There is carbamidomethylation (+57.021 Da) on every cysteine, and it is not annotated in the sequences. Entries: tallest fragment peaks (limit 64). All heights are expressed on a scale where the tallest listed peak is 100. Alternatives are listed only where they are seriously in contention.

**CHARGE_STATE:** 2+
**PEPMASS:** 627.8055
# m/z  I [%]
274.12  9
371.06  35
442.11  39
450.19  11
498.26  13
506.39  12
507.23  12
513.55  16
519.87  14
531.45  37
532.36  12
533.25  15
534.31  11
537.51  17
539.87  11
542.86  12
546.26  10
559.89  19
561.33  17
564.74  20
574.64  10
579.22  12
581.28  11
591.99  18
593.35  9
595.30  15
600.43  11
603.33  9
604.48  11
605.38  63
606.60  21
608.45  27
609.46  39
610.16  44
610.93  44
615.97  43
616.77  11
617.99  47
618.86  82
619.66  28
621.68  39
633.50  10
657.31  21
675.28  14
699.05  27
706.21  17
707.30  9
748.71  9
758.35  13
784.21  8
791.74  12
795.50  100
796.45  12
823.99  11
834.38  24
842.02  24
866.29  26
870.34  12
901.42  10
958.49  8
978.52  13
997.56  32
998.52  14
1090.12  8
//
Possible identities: {"EQMAYTGDVIK": "90%"}
Formula: C54H87N13O19S
Theoretical neutral mass: 1253.5962 Da
Precursor error: +0.2 ppm
Backbone bonds with an ion: 3 of 10
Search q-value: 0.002
Source protein: Alpha-MPP (KP509_14G086800, A0A8T2TBP3)
Species: Ceratopteris richardii
Observed mass: 1253.596 Da
Fragment assignments:
* 371.06 = b3-H2O
* 442.11 = b4-H2O
* 531.45 = y5
* 532.36 = y5 iso1
* 605.38 = b5-H2O
* 618.86 = parent-H2O++
* 795.50 = y7
* 796.45 = y7 iso1
* 978.52 = b9-NH3
* 997.56 = y9
* 998.52 = y9 iso1

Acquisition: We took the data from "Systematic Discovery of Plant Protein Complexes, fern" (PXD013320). Taxon: Ceratopteris richardii. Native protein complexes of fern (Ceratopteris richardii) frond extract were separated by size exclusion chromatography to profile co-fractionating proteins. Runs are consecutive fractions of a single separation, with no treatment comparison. Experimental condition: run type: fraction series; material: frond extract; extract: native extract, size exclusion chromatography. Digestion enzyme: trypsin. Acquisition was done on Orbitrap Fusion. Expect fragment mass errors of up to 0.5 m/z.